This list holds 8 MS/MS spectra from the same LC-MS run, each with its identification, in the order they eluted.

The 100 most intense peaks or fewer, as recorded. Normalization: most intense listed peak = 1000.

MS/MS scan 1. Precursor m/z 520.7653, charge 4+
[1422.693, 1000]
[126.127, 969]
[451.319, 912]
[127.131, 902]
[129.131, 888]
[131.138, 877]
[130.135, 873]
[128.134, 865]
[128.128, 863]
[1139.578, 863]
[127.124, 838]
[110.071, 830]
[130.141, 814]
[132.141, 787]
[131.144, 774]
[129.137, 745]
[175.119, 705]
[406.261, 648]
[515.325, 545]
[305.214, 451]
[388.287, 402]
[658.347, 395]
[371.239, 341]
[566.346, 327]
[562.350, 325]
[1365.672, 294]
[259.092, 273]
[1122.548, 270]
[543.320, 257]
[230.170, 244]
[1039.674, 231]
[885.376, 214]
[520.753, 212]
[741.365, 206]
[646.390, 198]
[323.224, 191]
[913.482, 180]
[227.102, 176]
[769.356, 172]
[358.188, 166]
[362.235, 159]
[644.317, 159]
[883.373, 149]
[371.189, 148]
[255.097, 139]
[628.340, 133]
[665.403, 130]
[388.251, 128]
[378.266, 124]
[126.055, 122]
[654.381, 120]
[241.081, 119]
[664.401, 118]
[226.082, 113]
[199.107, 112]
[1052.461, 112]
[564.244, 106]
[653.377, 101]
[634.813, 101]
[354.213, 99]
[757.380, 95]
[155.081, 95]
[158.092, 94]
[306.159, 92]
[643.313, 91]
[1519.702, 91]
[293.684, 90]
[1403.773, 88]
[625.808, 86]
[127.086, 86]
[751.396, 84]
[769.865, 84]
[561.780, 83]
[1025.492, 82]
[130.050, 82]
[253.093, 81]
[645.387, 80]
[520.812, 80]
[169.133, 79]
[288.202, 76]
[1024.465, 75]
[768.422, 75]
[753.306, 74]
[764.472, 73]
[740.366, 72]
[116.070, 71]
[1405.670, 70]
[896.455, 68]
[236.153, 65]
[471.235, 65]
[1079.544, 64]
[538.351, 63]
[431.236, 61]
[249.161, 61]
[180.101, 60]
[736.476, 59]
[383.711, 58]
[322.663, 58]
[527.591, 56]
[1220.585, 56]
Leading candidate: (tmtpro)-THDGPEPEREQEPVR [almost certain, 99%]
Peak identities: y1 175.119, y3 371.239, y5 628.340, y6 757.380, y7 913.482, y9 1139.578, y10(2+) 634.813, y11 1365.672, y12 1422.693, b1 406.261, b2 543.320, b3 658.347, b4(2+) 358.188, b6(2+) 471.235, b11(3+) 527.591, y1-NH3 158.092, y3-NH3 354.213, y5-NH3(2+) 306.159, y7-NH3 896.455, y8-NH3 1025.492, y9-NH3 1122.548, y9-NH3(2+) 561.780, y10-H2O(2+) 625.808, y12-NH3 1405.670, y13-H2O 1519.702, a1 378.266, a2 515.325, GP-CO internal 127.086, GP internal 155.081, PE-CO internal 199.107, PE internal 227.102, HD internal 253.093, imm H 110.071, tag ion 305.214, reporter 126.127, reporter 127.124, reporter 127.131, reporter 128.128, reporter 128.134, reporter 129.131, reporter 129.137, reporter 130.135, reporter 130.141, reporter 131.138, reporter 131.144, reporter 132.141

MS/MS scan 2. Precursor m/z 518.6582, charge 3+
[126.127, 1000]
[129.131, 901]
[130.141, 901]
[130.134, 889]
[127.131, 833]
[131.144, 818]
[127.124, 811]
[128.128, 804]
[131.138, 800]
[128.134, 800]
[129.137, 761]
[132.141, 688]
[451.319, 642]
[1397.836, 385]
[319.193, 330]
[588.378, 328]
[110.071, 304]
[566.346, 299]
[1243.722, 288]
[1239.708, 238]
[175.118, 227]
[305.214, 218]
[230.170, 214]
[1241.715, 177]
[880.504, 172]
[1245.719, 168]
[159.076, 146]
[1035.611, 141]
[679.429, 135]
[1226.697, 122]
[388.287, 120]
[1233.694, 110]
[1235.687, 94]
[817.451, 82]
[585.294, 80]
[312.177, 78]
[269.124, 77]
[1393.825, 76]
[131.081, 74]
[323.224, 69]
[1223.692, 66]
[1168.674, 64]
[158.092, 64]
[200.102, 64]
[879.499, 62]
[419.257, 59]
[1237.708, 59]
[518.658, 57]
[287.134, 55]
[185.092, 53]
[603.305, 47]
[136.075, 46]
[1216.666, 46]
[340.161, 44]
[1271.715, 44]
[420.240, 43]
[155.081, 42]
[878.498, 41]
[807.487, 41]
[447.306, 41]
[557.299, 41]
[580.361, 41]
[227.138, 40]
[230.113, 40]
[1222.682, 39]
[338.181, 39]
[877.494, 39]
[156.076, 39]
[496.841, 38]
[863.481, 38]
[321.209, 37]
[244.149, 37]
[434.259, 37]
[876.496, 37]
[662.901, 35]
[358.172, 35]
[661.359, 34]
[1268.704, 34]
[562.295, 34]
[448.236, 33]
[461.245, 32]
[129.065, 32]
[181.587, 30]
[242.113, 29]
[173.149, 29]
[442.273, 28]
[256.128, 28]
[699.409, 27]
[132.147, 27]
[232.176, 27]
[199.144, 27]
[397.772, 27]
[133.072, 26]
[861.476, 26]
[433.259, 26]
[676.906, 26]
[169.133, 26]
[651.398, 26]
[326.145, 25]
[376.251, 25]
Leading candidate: (tmtpro)-K(tmtpro)GVVTTGQR [highly likely, 90%]
Peak identities: y1 175.118, y4 461.245, y5 562.295, y6 661.359, y8 817.451, b2(2+) 397.772, b3(2+) 447.306, b4(2+) 496.841, y1-NH3 158.092, parent(3+) 518.658, tag ion 305.214, reporter 126.127, reporter 127.124, reporter 127.131, reporter 128.128, reporter 128.134, reporter 129.131, reporter 129.137, reporter 130.134, reporter 130.141, reporter 131.138, reporter 131.144, reporter 132.141, reporter 132.147

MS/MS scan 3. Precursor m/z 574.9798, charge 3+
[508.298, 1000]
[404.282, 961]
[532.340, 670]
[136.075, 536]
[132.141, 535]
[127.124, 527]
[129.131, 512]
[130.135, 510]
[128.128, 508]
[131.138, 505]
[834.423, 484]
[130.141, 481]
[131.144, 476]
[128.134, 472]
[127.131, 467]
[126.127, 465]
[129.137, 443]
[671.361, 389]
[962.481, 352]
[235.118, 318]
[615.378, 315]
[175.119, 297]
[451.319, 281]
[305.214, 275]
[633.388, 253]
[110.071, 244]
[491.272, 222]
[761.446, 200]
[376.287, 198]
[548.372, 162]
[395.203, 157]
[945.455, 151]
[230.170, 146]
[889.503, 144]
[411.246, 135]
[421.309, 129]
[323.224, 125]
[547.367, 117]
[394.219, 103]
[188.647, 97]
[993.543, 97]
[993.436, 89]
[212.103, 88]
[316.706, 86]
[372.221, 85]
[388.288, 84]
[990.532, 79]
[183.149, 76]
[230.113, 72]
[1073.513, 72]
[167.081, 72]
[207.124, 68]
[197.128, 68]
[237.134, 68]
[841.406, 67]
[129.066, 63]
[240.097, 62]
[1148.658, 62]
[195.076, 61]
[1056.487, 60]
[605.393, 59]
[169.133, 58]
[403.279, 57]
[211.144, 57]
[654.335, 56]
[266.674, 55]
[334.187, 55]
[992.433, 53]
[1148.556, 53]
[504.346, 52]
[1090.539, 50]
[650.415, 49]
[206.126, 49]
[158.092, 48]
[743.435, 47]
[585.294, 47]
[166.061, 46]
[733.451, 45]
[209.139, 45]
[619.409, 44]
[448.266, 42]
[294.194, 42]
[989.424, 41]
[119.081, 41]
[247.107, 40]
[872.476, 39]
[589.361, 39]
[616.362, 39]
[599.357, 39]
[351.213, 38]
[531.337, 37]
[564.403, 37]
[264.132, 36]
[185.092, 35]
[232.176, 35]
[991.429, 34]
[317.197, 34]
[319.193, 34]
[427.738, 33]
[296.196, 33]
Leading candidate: (tmtpro)-VQTQQYYPHVR [almost certain, 99%]
Peak identities: y1 175.119, y3 411.246, y3(2+) 206.126, y4 508.298, y5 671.361, y6 834.423, y7 962.481, y8 1090.539, b1 404.282, b2 532.340, b3 633.388, b4 761.446, b5 889.503, y1-NH3 158.092, y3-NH3 394.219, y4-NH3 491.272, y5-NH3 654.335, y7-NH3 945.455, y8-NH3 1073.513, b3-H2O 615.378, b3-NH3 616.362, b4-H2O 743.435, b5-NH3 872.476, a1 376.287, a2 504.346, a3 605.393, a4 733.451, PH-CO internal 207.124, HV-CO internal 209.139, QT-H2O internal 212.103, QT internal 230.113, PH internal 235.118, HV internal 237.134, PHV internal 334.187, imm H 110.071, imm Y 136.075, tag ion 305.214, reporter 126.127, reporter 127.124, reporter 127.131, reporter 128.128, reporter 128.134, reporter 129.131, reporter 129.137, reporter 130.135, reporter 130.141, reporter 131.138, reporter 131.144, reporter 132.141

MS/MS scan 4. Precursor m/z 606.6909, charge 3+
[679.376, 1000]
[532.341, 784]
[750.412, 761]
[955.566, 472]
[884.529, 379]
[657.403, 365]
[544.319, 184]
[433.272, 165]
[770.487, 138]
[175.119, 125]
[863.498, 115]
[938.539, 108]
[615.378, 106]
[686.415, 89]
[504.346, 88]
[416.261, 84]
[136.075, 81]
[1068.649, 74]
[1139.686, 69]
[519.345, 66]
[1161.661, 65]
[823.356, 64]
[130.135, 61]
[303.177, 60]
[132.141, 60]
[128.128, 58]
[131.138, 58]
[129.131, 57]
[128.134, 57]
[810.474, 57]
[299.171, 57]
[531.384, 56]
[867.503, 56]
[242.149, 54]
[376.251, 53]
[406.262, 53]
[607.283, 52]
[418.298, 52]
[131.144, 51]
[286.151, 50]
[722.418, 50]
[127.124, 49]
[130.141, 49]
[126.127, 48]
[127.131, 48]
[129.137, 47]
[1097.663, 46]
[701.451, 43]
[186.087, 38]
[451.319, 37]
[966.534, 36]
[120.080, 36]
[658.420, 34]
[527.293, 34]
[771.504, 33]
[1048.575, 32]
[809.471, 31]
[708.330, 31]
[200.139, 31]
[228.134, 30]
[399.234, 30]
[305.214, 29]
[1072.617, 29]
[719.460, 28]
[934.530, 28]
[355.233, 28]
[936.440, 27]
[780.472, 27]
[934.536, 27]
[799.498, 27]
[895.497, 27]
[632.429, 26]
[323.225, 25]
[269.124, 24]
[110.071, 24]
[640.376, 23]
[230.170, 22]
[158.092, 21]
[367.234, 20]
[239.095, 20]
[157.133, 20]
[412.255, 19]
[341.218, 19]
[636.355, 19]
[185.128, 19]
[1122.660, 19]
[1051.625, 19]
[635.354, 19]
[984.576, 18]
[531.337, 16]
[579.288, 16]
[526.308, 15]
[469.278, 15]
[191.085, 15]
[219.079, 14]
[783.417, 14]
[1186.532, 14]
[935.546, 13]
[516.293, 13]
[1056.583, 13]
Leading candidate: (tmtpro)-AGVM(ox)ALANLLQIQR [almost certain, 99%]
Peak identities: y1 175.119, y2 303.177, y3 416.261, y4 544.319, y5 657.403, y6 770.487, y7 884.529, y8 955.566, y9 1068.649, y10 1139.686, b1 376.251, b2 433.272, b3 532.341, b4 679.376, b5 750.412, b6 863.498, b7 934.536, b8 1048.575, b9 1161.661, y1-NH3 158.092, y2-NH3 286.151, y3-NH3 399.234, y4-H2O 526.308, y4-NH3 527.293, y5-NH3 640.376, y7-NH3 867.503, y8-NH3 938.539, y9-NH3 1051.625, y10-NH3 1122.660, y11-NH3(2+) 635.354, b4-CH4SO 615.378, b5-CH4SO 686.415, b6-CH4SO 799.498, b8-CH4SO 984.576, b9-CH4SO 1097.663, a3 504.346, a5 722.418, AL-CO internal 157.133, AL internal 185.128, AN internal 186.087, M(ox)A-CO internal 191.085, NL-CO internal 200.139, M(ox)A internal 219.079, NL internal 228.134, LQ internal 242.149, LAN internal 299.171, NLL internal 341.218, LLQ internal 355.233, LANL internal 412.255, NLLQ internal 469.278, tag ion 305.214, reporter 126.127, reporter 127.124, reporter 127.131, reporter 128.128, reporter 128.134, reporter 129.131, reporter 129.137, reporter 130.135, reporter 130.141, reporter 131.138, reporter 131.144, reporter 132.141, b7 M+1 935.546

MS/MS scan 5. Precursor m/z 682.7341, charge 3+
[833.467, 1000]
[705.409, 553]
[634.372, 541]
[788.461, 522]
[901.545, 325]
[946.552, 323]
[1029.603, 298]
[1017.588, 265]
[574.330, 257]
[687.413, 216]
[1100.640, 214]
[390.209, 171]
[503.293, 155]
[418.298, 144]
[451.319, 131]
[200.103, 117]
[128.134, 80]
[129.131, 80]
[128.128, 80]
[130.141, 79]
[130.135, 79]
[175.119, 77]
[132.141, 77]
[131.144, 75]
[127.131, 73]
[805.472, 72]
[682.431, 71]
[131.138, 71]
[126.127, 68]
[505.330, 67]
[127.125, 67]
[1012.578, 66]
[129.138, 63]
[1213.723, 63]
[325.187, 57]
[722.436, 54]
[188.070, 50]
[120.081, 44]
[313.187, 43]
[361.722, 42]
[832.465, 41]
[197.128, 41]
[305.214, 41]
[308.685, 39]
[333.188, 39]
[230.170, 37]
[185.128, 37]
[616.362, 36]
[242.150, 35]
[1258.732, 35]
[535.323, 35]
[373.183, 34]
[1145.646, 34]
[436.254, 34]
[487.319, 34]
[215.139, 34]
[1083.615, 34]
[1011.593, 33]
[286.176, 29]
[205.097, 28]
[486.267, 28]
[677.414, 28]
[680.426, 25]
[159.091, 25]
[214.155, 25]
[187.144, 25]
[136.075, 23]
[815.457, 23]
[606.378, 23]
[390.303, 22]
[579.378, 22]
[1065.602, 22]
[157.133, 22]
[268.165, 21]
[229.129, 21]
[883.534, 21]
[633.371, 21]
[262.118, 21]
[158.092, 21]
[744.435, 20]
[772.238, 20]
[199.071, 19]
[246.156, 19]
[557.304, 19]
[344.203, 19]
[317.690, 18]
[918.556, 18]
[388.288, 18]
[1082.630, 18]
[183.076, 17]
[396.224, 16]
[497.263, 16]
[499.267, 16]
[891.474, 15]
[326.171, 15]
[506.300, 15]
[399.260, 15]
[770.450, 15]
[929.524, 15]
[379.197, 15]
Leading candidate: (tmtpro)-LSEAQLAQLTLALGSAR [almost certain, 99%]
Peak identities: y1 175.119, y2 246.156, y3 333.188, y4 390.209, y5 503.293, y6 574.330, y7 687.413, y8 788.461, y9 901.545, y10 1029.603, y11 1100.640, y12 1213.723, b1 418.298, b2 505.330, b3 634.372, b4 705.409, b5 833.467, b6 946.552, b7 1017.588, b8 1145.646, b9 1258.732, y1-NH3 158.092, y2-NH3 229.129, y4-NH3 373.183, y5-NH3 486.267, y6-NH3 557.304, y8-H2O 770.450, y9-H2O 883.534, y10-H2O 1011.593, y10-NH3 1012.578, y10-H2O(2+) 506.300, y11-H2O 1082.630, y11-NH3 1083.615, b2-H2O 487.319, b3-H2O 616.362, b5-H2O 815.457, b6-NH3 929.524, a1 390.303, a3 606.378, a4 677.414, a5 805.472, a6 918.556, LA-CO internal 157.133, LA internal 185.128, LT-CO internal 187.144, LT-H2O internal 197.128, AQ internal 200.103, QL-CO internal 214.155, LT internal 215.139, QL internal 242.150, TLA-H2O internal 268.165, TLA internal 286.176, AQL internal 313.187, LTLA internal 399.260, tag ion 305.214, reporter 126.127, reporter 127.125, reporter 127.131, reporter 128.128, reporter 128.134, reporter 129.131, reporter 129.138, reporter 130.135, reporter 130.141, reporter 131.138, reporter 131.144, reporter 132.141

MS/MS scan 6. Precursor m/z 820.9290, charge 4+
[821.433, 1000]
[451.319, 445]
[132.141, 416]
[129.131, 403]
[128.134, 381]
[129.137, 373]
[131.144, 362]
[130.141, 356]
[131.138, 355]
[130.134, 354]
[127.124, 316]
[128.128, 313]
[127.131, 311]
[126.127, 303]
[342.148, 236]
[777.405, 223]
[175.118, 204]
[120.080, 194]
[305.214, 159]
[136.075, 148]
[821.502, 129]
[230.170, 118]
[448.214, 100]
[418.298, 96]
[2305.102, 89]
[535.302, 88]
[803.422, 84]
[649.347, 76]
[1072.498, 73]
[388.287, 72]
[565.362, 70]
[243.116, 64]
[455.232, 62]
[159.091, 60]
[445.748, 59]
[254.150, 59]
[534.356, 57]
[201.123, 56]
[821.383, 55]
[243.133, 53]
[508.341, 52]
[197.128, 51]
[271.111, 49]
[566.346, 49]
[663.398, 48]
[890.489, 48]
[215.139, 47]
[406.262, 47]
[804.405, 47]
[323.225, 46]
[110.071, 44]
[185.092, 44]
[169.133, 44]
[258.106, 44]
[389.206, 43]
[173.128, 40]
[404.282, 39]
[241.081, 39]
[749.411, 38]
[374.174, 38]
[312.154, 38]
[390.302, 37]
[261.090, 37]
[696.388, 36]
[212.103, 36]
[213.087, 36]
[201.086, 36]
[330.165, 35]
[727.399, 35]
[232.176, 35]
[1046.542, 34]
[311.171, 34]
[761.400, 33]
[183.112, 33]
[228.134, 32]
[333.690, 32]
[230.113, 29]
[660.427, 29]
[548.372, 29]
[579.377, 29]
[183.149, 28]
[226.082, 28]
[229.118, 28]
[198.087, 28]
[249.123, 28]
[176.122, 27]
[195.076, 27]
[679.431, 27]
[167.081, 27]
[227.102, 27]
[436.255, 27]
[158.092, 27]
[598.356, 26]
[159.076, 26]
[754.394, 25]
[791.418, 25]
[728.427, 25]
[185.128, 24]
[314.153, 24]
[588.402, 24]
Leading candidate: (tmtpro)-TENQISSLEAMVQSIEFTQIEM(ox)K(tmtpro) [highly likely, 90%]
Peak identities: y1 451.319, y2 598.356, y3 727.399, b1 406.262, b2 535.302, b3 649.347, b4 777.405, b5 890.489, y2-CH4SO 534.356, y3-CH4SO 663.398, b7-H2O 1046.542, a4 749.411, SLE-H2O internal 312.154, SLE internal 330.165, imm F 120.080, tag ion 305.214, reporter 126.127, reporter 127.124, reporter 127.131, reporter 128.128, reporter 128.134, reporter 129.131, reporter 129.137, reporter 130.134, reporter 130.141, reporter 131.138, reporter 131.144, reporter 132.141

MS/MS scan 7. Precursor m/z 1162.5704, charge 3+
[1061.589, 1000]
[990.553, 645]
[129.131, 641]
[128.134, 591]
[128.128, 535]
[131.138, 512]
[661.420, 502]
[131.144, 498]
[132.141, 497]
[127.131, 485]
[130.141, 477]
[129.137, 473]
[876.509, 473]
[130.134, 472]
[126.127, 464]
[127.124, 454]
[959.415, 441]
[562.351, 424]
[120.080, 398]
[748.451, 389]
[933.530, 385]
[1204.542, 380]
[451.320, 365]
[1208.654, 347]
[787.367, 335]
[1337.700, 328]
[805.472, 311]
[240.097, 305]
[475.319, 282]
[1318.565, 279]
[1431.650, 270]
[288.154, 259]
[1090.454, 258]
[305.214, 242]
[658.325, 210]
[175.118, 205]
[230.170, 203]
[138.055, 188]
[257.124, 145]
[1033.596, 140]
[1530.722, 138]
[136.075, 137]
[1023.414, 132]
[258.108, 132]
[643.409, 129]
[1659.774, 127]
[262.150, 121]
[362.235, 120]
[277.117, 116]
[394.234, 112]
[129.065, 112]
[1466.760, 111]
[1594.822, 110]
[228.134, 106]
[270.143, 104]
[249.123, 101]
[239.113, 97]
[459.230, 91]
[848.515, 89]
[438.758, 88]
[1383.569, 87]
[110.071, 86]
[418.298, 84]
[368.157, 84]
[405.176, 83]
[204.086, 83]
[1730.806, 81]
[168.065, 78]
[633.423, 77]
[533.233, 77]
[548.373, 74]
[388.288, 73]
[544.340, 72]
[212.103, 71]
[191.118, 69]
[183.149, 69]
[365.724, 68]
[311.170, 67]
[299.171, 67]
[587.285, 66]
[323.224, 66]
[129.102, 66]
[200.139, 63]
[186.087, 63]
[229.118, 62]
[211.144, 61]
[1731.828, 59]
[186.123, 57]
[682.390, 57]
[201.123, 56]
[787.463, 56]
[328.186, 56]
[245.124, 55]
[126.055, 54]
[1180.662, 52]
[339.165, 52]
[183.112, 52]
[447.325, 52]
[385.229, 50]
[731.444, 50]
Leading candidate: (tmtpro)-GLSVSGAGGAFEQQVAGAVLDLMGDEAQNM(ox)SR [highly likely, 85%]; else (tmtpro)-GLSVSGAGGAFEQQVAGAVLDLM(ox)GDEAQNMSR [less likely, 5%]
Too few site-determining ions to place the modification firmly.
Peak identities (top candidate): y1 175.118, y2 262.150, y9 1023.414, b1 362.235, b2 475.319, b3 562.351, b4 661.420, b5 748.451, b6 805.472, b7 876.509, b8 933.530, b9 990.553, b10 1061.589, b11 1208.654, b12 1337.700, y2-NH3 245.124, y4-CH4SO 459.230, y5-CH4SO 587.285, y6-CH4SO 658.325, y7-CH4SO 787.367, y9-CH4SO 959.415, y10-CH4SO 1090.454, y12-CH4SO 1318.565, y13-CH4SO 1431.650, y14-CH4SO 1530.722, y22-NH3(2+) 1204.542, b3-H2O 544.340, b4-H2O 643.409, b6-H2O 787.463, a2 447.325, a4 633.423, a7 848.515, a10 1033.596, a11 1180.662, GA internal 129.065, LS-H2O internal 183.112, GAG internal 186.087, QV-CO internal 200.139, LS internal 201.123, QV internal 228.134, LD internal 229.118, EQ-H2O internal 240.097, FE-CO internal 249.123, QQ internal 257.124, EQ internal 258.108, FE internal 277.117, QVA internal 299.171, VLD internal 328.186, FEQ internal 405.176, FEQQ internal 533.233, imm F 120.080, tag ion 305.214, reporter 126.127, reporter 127.124, reporter 127.131, reporter 128.128, reporter 128.134, reporter 129.131, reporter 129.137, reporter 130.134, reporter 130.141, reporter 131.138, reporter 131.144, reporter 132.141

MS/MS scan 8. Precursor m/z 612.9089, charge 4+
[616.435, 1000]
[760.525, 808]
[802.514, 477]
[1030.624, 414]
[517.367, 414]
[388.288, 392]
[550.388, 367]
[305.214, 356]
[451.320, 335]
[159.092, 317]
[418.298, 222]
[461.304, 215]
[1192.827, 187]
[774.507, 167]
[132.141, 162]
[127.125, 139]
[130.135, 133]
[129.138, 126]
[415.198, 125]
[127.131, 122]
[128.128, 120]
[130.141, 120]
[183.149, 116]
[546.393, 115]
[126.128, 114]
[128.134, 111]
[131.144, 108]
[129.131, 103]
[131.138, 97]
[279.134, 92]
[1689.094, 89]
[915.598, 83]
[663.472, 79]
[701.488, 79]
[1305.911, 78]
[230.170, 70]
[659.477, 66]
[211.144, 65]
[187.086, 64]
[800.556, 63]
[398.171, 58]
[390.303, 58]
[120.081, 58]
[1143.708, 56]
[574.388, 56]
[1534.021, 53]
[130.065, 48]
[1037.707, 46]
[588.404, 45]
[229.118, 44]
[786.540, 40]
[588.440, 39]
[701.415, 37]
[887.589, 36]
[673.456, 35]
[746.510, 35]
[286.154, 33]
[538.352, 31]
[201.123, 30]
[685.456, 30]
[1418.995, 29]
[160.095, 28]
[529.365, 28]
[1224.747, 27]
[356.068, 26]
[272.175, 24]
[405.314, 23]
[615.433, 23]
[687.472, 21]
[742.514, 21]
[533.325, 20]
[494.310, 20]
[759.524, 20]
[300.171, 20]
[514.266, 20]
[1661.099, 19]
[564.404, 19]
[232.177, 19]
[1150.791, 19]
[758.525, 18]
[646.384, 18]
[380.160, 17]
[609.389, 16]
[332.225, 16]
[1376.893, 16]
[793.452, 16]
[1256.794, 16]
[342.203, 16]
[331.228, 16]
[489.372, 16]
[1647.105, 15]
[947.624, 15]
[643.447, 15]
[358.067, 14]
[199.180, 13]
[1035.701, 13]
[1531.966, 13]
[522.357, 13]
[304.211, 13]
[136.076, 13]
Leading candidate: (tmtpro)-IVVWLDLLK(tmtpro)PIVK(tmtpro) [almost certain, 99%]
Peak identities: y1 451.320, y2 550.388, y3 663.472, y4 760.525, y5 1192.827, y6 1305.911, y7 1418.995, y8 1534.021, y9 1647.105, b1 418.298, b2 517.367, b3 616.435, b4 802.514, b5 915.598, b6 1030.624, b7 1143.708, b8 1256.794, b9 1689.094, y4-H2O 742.514, y5-NH3(2+) 588.404, y7-NH3(2+) 701.488, a1 390.303, a2 489.372, a3 588.440, a9 1661.099, PI-CO internal 183.149, LD-CO internal 201.123, PI internal 211.144, LD internal 229.118, WL-CO internal 272.175, VW internal 286.154, WL internal 300.171, LDL internal 342.203, WLD internal 415.198, VWLD internal 514.266, LK(tmtpro) internal 546.393, LK(tmtpro)P internal 643.447, LLK(tmtpro) internal 659.477, DLLK(tmtpro) internal 774.507, imm W 159.092, tag ion 305.214, reporter 126.128, reporter 127.125, reporter 127.131, reporter 128.128, reporter 128.134, reporter 129.131, reporter 129.138, reporter 130.135, reporter 130.141, reporter 131.138, reporter 131.144, reporter 132.141, imm W M+1 160.095

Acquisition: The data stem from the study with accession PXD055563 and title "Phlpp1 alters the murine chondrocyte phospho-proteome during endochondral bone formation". Species of origin: Mus musculus. Experimental condition: material: chondrocytes; extract: total protein (unenriched); fraction: 03. The peptides result from digestion with trypsin. Data acquired on Orbitrap Fusion Lumos.